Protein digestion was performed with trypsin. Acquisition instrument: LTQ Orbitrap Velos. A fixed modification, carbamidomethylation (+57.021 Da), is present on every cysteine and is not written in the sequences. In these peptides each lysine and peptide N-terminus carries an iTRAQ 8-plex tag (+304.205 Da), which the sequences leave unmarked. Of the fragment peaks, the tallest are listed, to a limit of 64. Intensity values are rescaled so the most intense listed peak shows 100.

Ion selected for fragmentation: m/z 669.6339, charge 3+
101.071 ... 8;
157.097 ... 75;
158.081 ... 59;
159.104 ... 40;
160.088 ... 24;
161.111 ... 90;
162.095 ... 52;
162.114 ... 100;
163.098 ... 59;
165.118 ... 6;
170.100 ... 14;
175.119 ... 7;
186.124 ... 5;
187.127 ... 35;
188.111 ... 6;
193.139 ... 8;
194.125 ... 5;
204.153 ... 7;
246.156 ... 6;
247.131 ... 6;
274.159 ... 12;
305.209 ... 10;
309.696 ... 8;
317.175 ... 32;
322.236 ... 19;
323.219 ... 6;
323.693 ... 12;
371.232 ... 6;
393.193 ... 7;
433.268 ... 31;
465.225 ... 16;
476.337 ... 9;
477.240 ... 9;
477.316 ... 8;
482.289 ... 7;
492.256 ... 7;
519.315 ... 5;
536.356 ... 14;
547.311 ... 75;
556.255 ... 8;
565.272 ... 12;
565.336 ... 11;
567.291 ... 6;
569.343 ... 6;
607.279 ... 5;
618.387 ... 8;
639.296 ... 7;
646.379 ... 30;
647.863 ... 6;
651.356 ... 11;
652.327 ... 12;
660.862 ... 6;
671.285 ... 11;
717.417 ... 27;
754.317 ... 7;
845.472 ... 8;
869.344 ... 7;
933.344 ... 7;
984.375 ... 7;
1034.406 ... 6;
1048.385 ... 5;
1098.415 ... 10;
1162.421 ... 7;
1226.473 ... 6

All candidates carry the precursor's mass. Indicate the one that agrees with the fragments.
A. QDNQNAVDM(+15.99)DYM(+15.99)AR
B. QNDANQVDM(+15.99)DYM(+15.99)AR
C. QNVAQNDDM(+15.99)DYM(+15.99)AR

Candidate C. Matched b and y ions: 7 for A, 8 for B and 13 for C.

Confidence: high, 99%
Peak assignments: y1 (175.119), y2 (246.156), y3 (393.193), y4 (556.255), y5 (671.285), y7 (933.344), y8 (1048.385), y9 (1162.421), b1 (433.268), b2 (547.311), b3 (646.379), b4 (717.417), b5 (845.472), y4-CH4SO (492.256), y5-CH4SO (607.279), y6-CH4SO (754.317), y7-CH4SO (869.344), y8-CH4SO (984.375), y9-CH4SO (1098.415), y10-CH4SO (1226.473), a2 (519.315), a3 (618.387), immonium Q (101.071)